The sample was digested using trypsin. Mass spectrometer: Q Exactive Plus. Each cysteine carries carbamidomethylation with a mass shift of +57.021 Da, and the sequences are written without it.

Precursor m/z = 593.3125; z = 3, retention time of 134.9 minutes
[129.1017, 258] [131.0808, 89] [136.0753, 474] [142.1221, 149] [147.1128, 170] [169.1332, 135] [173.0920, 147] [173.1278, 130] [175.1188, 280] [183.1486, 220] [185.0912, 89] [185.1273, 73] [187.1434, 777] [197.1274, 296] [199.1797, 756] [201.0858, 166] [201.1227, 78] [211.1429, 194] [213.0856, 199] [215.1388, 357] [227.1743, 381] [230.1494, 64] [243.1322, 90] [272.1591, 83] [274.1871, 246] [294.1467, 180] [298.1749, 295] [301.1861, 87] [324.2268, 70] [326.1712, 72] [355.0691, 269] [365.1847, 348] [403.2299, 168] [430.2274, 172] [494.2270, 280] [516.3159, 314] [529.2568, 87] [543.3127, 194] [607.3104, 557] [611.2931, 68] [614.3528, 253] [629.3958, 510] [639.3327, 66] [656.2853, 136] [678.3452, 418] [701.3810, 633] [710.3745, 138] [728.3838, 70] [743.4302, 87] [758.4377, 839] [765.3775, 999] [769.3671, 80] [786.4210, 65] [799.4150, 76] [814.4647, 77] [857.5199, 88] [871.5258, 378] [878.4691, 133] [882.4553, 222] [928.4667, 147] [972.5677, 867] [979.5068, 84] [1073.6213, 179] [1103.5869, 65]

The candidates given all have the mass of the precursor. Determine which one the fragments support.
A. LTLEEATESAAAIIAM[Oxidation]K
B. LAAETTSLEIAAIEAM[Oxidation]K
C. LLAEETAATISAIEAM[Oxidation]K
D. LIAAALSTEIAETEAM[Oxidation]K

The answer is C. Matched b and y ion counts: 4 for A, 7 for B, 12 for C and 5 for D.

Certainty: secure
Explained peaks:
mz,ion
765.38,y7
199.18,a2
701.38,y7-CH4SO
607.31,y5
678.35,y6
227.17,b2
365.18,y3
494.23,y4
129.10,y1-H2O
614.35,y6-CH4SO
882.46,b9-H2O
543.31,y5-CH4SO
294.15,y2
430.23,y4-CH4SO
147.11,y1
710.37,b7-H2O
878.47,y8
301.19,y3-CH4SO
979.51,y9
272.16,internal-ISA
814.46,y8-CH4SO
799.42,b8
728.38,b7
639.33,b6-H2O
1103.59,y11-H2O
230.15,y2-CH4SO
Looks chimeric with: LTTLELLEVR, charge 2, m/z 593.86; its peaks: y1 175.12, b2 215.14, y2 274.19, y3 403.23, y4 516.32, y5 629.40, y6 758.44, y7 871.53, y8 972.57, y9 1073.62